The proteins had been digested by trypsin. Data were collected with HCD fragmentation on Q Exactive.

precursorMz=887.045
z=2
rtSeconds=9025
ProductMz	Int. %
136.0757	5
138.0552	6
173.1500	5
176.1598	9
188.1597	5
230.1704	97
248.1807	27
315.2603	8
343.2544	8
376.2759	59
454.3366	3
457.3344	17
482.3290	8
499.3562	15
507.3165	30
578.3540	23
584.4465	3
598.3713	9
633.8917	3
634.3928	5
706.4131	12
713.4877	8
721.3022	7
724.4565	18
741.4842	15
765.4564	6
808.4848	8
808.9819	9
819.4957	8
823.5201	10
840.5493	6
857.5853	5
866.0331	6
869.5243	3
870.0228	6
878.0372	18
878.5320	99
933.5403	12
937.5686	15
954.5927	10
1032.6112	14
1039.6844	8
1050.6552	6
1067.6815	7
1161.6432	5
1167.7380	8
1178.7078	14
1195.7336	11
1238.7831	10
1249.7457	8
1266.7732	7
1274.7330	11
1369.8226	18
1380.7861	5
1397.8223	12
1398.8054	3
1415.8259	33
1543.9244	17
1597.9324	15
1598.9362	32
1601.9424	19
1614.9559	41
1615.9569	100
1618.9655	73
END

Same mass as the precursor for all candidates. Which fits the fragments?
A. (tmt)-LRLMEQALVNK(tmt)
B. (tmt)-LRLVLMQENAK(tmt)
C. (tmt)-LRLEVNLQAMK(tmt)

Choice C, (tmt)-LRLEVNLQAMK(tmt).

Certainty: near certain, 99%
Peak assignments: intact tag 230.1704; a1 315.2603; b1 343.2544; y1 376.2759; b2-NH3 482.3290; b2 499.3562; y2 507.3165; y3 578.3540; a3 584.4465; b8(2+) 598.3713; b9(2+) 633.8917; y4 706.4131; a4 713.4877; b4-NH3 724.4565; b4 741.4842; y5 819.4957; b5-NH3 823.5201; b5 840.5493; precursor-H2O(2+) 878.0372; precursor-NH3(2+) 878.5320; y6 933.5403; b6-NH3 937.5686; b6 954.5927; y7 1032.6112; a7 1039.6844; b7-NH3 1050.6552; b7 1067.6815; y8 1161.6432; a8 1167.7380; b8-NH3 1178.7078; b8 1195.7336; a9 1238.7831; b9-NH3 1249.7457; b9 1266.7732; y9 1274.7330; a10 1369.8226; b10-NH3 1380.7861; b10 1397.8223